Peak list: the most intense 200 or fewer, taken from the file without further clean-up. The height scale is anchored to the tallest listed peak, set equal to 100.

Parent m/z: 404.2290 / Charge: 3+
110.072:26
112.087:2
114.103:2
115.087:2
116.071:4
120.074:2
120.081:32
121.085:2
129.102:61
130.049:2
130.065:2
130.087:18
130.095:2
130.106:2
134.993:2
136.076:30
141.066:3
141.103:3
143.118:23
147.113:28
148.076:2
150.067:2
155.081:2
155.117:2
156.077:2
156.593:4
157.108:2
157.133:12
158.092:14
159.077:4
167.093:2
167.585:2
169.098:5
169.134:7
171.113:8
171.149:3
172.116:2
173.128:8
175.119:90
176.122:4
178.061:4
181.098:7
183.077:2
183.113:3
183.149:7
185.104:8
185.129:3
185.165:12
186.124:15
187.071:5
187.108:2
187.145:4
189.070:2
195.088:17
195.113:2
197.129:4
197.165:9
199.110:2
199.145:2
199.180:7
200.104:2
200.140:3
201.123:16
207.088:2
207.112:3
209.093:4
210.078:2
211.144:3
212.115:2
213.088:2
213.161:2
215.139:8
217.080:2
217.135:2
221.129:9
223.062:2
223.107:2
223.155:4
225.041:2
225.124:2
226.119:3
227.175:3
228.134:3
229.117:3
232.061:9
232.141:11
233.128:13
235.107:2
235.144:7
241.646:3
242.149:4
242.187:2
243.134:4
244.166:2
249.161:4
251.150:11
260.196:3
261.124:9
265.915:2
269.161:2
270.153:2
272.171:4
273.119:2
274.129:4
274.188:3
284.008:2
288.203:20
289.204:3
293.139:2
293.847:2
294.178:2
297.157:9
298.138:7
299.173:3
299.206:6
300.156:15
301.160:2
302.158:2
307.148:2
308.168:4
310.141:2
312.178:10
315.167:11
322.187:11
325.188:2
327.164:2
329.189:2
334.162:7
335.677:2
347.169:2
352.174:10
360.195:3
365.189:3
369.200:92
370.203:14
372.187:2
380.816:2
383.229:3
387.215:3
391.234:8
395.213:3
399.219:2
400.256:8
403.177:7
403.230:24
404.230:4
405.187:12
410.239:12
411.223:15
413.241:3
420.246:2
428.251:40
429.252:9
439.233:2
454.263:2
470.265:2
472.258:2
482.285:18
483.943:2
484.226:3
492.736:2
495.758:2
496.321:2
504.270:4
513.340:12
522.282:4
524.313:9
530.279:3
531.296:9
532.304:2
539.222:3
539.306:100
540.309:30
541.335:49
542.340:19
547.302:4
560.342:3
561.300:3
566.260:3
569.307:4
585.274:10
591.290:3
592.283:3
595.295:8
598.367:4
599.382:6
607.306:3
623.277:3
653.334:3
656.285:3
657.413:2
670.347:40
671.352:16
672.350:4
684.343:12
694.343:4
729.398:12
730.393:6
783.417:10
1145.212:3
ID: EGKLIMGIGHR (near certain)
Modifications: none | Precursor mass error: -0.0 ppm | Explained intensity: 51% | Bond coverage: 9 of 10 | Precursor neutral mass: 1209.665 Da | Order taken from the database: E1-G2
Assigned peaks: 175.119 = y1; 312.178 = y2; 156.593 = y2 2+; 369.200 = y3; 185.104 = y3 2+; 482.285 = y4; 241.646 = y4 2+; 539.306 = y5; 270.153 = y5 2+; 670.347 = y6; 335.677 = y6 2+; 187.071 = b2; 315.167 = b3; 428.251 = b4; 541.335 = b5; 729.398 = b7; 157.108 = y1-H2O; 158.092 = y1-NH3; 352.174 = y3-NH3; 522.282 = y5-NH3; 327.164 = y6-NH3 2+; 297.157 = b3-H2O; 298.138 = b3-NH3; 410.239 = b4-H2O; 411.223 = b4-NH3; 524.313 = b5-NH3; 159.077 = a2; 400.256 = a4; 513.340 = a5; 404.230 = precursor 3+; 143.118 = internal GI-CO; 167.093 = internal GH-CO; 171.113 = internal GI; 186.124 = internal GK; 189.070 = internal MG; 195.088 = internal GH; 199.180 = internal LI-CO; 227.175 = internal LI; 228.134 = internal GIG; 242.187 = internal KL; 299.206 = internal GKL; 110.072 = Imm-H; 112.087 = Imm-R-NH3; 172.116 = internal GI 13C; 176.122 = y1 13C; 370.203 = y3 13C; 429.252 = b4 13C; 540.309 = y5 13C; 542.340 = b5 13C; 671.352 = y6 13C; 672.350 = y6 13C2

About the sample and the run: Species: Homo sapiens. Protein digestion was performed with trypsin. The method of fragmentation was HCD.